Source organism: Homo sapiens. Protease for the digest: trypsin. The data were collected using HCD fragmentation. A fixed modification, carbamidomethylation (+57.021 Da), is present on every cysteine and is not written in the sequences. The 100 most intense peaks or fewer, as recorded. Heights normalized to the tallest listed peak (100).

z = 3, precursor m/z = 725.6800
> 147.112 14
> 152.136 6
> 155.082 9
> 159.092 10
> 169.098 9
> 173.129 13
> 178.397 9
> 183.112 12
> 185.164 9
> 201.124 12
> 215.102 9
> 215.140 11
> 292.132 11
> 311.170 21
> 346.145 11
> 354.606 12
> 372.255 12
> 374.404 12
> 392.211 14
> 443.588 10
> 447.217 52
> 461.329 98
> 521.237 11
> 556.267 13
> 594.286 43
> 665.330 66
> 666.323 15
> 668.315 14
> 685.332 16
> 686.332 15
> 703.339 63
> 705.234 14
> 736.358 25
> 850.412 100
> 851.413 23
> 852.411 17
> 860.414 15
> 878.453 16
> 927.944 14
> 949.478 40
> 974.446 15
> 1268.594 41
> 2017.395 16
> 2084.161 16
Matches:
1. [Acetyl]-M[Oxidation]NLASSFVNGFVNAAFGQDK (confidence 0.90)
Modified residues: acetylation on the N-terminus and oxidation on M1; Theoretical neutral mass: 2174.0103 Da; Observed mass: 2174.018 Da; Stretches of unproven order: M1-F11, G17-D19
Ion assignments:
147.112  y1 +K
447.217  y4 +GQD
594.286  y5 +F
665.330  y6 +A
736.358  y7 +A
850.412  y8 +N
949.478  y9 +V
927.944  y18-NH3++
851.413  y8 iso1
852.411  y8 iso2